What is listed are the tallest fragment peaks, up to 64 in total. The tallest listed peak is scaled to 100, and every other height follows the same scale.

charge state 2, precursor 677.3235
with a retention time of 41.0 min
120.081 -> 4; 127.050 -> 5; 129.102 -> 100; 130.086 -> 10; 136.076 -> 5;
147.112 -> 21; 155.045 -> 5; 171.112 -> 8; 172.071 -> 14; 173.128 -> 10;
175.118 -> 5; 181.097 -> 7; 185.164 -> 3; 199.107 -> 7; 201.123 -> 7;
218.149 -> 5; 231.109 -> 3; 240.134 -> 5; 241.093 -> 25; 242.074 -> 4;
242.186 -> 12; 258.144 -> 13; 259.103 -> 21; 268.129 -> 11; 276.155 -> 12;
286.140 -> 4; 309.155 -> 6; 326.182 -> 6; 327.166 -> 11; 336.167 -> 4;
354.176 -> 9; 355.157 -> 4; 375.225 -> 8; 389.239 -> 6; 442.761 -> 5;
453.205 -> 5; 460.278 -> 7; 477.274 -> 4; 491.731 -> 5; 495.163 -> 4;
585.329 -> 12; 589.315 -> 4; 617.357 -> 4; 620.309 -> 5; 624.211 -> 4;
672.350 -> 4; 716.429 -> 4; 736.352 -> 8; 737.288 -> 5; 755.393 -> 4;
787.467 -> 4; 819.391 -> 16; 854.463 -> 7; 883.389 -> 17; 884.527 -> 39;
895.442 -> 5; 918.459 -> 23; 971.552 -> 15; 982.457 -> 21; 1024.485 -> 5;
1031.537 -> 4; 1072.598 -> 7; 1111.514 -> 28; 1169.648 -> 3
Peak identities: [(147.112, "y1 +K"), (276.155, "y2 +E"), (389.239, "y3 +L"), (460.278, "y4 +A"), (589.315, "y5 +E"), (736.352, "y6 +M[Oxidation]"), (883.389, "y7 +M[Oxidation]"), (982.457, "y8 +V"), (491.731, "y8^2"), (172.071, "b2 +GN"), (259.103, "b3 +S"), (129.102, "y1-H2O"), (130.086, "y1-NH3"), (258.144, "y2-H2O"), (672.350, "y6-CH4SO"), (819.391, "y7-CH4SO"), (918.459, "y8-CH4SO"), (1031.537, "y9-CH4SO"), (155.045, "b2-NH3"), (241.093, "b3-H2O"), (242.074, "b3-NH3"), (354.176, "b4-H2O"), (355.157, "b4-NH3"), (231.109, "a3")]
Interpretation: GNSIVM[Oxidation]M[Oxidation]EALEK
Confidence: secure, 99%
Formula: C55H96N14O21S2; Explained intensity: 54%; Bonds covered: 10 of 11; Measured neutral mass: 1352.632 Da

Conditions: Sample details: method: Q Exactive HF. Enzyme used for proteolysis: trypsin. For these spectra the fragmentation method was HCD.